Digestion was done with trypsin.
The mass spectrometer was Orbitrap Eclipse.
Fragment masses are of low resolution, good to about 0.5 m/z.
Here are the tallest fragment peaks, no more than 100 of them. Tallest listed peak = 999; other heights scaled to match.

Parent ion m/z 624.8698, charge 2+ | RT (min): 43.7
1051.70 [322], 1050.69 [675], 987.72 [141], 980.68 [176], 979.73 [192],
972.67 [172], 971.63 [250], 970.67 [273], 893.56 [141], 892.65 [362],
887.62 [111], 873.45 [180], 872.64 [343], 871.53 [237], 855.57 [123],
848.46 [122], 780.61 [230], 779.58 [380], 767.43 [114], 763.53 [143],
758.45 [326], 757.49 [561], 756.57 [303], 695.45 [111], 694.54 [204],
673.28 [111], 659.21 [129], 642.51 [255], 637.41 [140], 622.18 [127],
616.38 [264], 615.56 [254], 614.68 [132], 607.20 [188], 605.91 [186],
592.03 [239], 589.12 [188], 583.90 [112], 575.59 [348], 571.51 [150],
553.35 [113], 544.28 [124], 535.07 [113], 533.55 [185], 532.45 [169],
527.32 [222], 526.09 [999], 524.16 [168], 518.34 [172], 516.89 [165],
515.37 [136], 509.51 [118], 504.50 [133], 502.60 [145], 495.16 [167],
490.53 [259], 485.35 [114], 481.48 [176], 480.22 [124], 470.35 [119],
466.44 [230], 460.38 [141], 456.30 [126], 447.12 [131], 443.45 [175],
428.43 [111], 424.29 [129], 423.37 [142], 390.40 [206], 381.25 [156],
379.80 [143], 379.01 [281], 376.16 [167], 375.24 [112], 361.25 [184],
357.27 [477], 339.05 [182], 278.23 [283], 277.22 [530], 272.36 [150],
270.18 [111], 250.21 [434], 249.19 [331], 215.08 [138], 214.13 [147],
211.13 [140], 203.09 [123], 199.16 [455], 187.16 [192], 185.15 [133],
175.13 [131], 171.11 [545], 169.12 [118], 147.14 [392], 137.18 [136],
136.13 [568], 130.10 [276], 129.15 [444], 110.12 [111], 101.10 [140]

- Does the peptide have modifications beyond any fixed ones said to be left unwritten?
  Modifications to report: none.

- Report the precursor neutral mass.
  First m/z − 1.00728, then × 2: 1247.725 Da.

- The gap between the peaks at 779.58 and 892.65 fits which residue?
  With a residue mass of 113.08, leucine or isoleucine (L/I) matches the gap of 113.07.

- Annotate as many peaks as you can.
  immonium H 110.12
y1-H2O 129.15
y1 147.14
a2 171.11
b2 199.16
b3 270.18
y3 or b4 357.27
y7++ or b8++ 390.40
b5 or y4 470.35
y9++ 490.53
y5-H2O 509.51
y10++ 526.09
y11++ 575.59
y6 642.51
y7 779.58
y7 13C 780.61
y8 892.65
y8 13C 893.56
y9 979.73
y10 1050.69
y10 13C 1051.70

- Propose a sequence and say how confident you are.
  VVASLHDGLPIK
Estimated confidence: 99%

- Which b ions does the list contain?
  b2 and b3.

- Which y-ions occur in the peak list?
  y1, y6, y7, y8, y9, y10 and y11.

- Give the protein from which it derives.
  Elongation factor P, putative (TGME49_309010, S8GD46), residues 216 to 227.

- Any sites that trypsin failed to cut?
  Count: 0.